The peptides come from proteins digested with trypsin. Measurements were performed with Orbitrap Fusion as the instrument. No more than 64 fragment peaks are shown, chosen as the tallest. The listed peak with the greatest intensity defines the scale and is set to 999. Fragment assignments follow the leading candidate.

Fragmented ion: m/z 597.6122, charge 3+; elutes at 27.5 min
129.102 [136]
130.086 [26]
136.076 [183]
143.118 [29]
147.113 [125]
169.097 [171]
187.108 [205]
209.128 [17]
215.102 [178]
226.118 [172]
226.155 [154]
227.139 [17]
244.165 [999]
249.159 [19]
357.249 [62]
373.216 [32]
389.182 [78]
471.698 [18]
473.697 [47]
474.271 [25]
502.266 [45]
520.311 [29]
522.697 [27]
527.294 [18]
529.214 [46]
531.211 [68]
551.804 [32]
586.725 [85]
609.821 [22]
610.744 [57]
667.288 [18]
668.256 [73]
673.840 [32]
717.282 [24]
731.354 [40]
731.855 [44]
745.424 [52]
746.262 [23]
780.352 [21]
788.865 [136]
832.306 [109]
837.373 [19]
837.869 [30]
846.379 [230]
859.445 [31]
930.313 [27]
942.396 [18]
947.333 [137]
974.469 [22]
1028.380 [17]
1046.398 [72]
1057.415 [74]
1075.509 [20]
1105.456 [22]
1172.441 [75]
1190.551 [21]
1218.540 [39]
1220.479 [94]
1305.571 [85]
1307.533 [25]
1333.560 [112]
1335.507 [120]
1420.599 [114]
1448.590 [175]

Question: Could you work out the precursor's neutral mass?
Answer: 1789.815 Da; that is (m/z − 1.00728) times 3.

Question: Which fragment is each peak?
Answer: 244.165 y2 | 846.379 y14++ | 187.108 a2 | 136.076 imm. Y | 215.102 b2 | 226.118 PQ internal | 226.155 y2-H2O | 129.102 y1-H2O | 788.865 y13++ | 147.113 y1 | 389.182 PQY internal | 1046.398 b9 | 357.249 y3 | 745.424 y6 | 502.266 PQYI internal | 731.855 y12++ iso1 | 731.354 y12++ | 373.216 y6++ | 551.804 y9++ | 673.840 y11++ | 837.869 y14-NH3++ | 520.311 y4 | 130.086 y1-NH3 | 780.352 y13-NH3++ | 837.373 y14-H2O++ | 227.139 y2-NH3

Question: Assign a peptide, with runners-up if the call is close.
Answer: VDDDEDRSNPQYIPK, secure, 99%

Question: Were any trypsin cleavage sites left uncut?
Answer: missed=1; after R7.

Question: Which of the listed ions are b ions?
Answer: b2 and b9.

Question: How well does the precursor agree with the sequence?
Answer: From the calculated m/z, 597.6112, an error of +1.6 ppm follows.